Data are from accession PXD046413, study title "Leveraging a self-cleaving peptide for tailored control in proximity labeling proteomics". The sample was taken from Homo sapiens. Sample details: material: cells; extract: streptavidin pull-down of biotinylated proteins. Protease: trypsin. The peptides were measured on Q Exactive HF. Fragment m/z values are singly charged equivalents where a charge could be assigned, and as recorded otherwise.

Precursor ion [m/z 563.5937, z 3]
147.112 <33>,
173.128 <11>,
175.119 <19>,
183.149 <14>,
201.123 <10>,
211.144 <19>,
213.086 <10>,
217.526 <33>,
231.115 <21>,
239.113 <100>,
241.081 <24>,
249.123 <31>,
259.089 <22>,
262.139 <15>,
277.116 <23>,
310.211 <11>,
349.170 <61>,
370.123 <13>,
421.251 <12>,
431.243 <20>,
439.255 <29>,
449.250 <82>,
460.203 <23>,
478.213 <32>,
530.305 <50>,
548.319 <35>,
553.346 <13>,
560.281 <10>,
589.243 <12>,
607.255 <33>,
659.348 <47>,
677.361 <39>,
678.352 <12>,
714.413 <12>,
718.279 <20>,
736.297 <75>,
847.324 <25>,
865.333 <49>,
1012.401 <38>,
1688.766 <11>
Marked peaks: y(1) = 147.112; internal PL-CO = 183.149; internal PL = 211.144; b(2) = 239.113; internal EF-CO = 249.123; y(2) = 262.139; internal EF = 277.116; internal PLV = 310.211; y(3) = 349.170; b(4)-H2O = 431.243; internal PLVE = 439.255; b(4) = 449.250; y(4)-H2O = 460.203; y(4) = 478.213; b(5)-H2O = 530.305; b(5) = 548.319; y(5)-H2O = 589.243; y(5) = 607.255; b(6)-H2O = 659.348; b(6) = 677.361; y(6) = 736.297; y(7)-H2O = 847.324; y(7) = 865.333; y(8) = 1012.401; precursor = 1688.766
Peptide matches:
1. HTPLVEFEEEESDK (confidence 0.99)
Modified residues: none
Explained intensity: 79%
Bond coverage: 11 of 13
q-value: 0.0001
Taxon: Homo sapiens